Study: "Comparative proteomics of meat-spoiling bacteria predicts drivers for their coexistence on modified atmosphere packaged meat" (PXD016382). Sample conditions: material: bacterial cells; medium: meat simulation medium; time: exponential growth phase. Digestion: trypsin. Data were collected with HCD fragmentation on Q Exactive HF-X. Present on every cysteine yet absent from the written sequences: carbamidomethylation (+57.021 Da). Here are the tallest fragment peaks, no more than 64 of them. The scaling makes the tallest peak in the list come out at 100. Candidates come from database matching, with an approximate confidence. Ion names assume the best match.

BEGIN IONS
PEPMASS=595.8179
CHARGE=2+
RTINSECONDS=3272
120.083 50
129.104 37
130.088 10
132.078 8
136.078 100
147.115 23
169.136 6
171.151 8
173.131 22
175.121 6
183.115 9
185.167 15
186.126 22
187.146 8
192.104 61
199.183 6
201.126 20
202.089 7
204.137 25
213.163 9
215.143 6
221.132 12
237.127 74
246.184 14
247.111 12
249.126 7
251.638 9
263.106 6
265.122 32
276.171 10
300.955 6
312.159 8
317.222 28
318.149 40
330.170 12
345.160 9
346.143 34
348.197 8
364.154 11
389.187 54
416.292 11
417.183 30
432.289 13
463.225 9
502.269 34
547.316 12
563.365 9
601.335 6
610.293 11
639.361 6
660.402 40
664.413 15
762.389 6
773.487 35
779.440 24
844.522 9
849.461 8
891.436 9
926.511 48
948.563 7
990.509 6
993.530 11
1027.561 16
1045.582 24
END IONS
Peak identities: 120.083 (Imm-F); 129.104 (y1-H2O); 130.088 (y1-NH3); 136.078 (Imm-Y); 147.115 (y1); 186.126 (y2-H2O); 204.137 (y2); 237.127 (a2); 247.111 (b2-H2O); 265.122 (b2); 317.222 (y3); 346.143 (internal-TFD-H2O); 348.197 (internal-TFV); 364.154 (internal-TFD); 416.292 (y4); 463.225 (internal-DTFV); 563.365 (y5); 664.413 (y6); 779.440 (y7); 926.511 (y8); 1027.561 (y9)
Sequences that fit:
* YTFDTFVIGK (near certain)
Molecular formula: C58H83N11O16; Theoretical neutral mass: 1189.6019 Da; Matched intensity: 48%; Source protein: Chromosomal replication initiator protein DnaA (dnaA, A0AAW8RA95); Residues: 114-123; Species: Carnobacterium divergens; Observed mass: 1189.621 Da; Residues whose order the peaks leave open: none